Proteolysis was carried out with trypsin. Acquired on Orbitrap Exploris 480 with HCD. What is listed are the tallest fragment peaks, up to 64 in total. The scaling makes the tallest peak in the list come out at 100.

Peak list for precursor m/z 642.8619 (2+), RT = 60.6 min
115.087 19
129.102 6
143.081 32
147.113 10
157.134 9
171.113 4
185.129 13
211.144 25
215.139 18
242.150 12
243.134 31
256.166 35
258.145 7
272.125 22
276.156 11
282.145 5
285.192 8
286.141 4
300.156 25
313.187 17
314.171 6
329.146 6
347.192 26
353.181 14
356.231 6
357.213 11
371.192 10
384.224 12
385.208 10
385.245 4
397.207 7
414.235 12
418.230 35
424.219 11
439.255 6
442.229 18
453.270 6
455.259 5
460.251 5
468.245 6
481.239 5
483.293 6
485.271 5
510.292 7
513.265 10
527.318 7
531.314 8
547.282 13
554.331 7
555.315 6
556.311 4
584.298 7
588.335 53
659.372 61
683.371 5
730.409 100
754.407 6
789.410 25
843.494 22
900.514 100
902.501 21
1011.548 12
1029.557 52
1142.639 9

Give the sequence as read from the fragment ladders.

The 2+ precursor at m/z 642.8619 corresponds to a neutral mass of 1283.709 Da.

y series, C-terminal residue first, counted from water plus a proton (19.018):
y1 147.113: +128.095 = K
y2 276.156: +129.043 = E
y3 347.192: +71.036 = A
y4 418.230: +71.038 = A
y5 531.314: +113.084 = L/I
y6 588.335: +57.021 = G
y7 659.372: +71.037 = A
y8 730.409: +71.037 = A
y9 843.494: +113.085 = L/I
y10 900.514: +57.020 = G
y11 1029.557: +129.043 = E
y12 1142.639: +113.082 = L/I
From the final y ion to the full peptide (MH+): 142.08 = maybe A + A

b ladder, starting at 1.007 for a proton, read from the N-terminus:
b2 143.081: +142.074 = maybe A + A
b3 256.166: +113.085 = L/I
b4 385.208: +129.042 = E
b5 442.229: +57.021 = G
b6 555.315: +113.086 = L/I
b(n) 754.407: +199.092 = perhaps A + Q (order unknown)

Sequence with mass gaps: (142.074 Da)LEGLAAGLAAEK. Read L as L or I.

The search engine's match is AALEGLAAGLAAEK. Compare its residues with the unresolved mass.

142.074 Da is AA, whose residues add up to 142.074.
Peptide mass: 1283.709 Da (calculated).

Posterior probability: 99%
Peak annotations: y8 (730.41), y10 (900.51), y7 (659.37), y6 (588.34), y11 (1029.56), b3 (256.17), y4 (418.23), b2 (143.08), internal-LE (243.13), y3 (347.19), internal-LEG (300.16), internal-AAE (272.13), y9 (843.49), a2 (115.09), b5 (442.23), internal-LE-CO (215.14), internal-GLAA (313.19), internal-AL (185.13), internal-GLA (242.15), a5 (414.24), y11-H2O (1011.55), y2 (276.16), a4 (357.21), b5-H2O (424.22), b4 (385.21), y1 (147.11), internal-ALEG (371.19), internal-AL-CO (157.13), y12 (1142.64), y5 (531.31), a6 (527.32), y2-H2O (258.15), b9 (754.41), internal-ALE (314.17), b6 (555.32), y1-H2O (129.10), internal-LEG-H2O (282.15), internal-GL (171.11)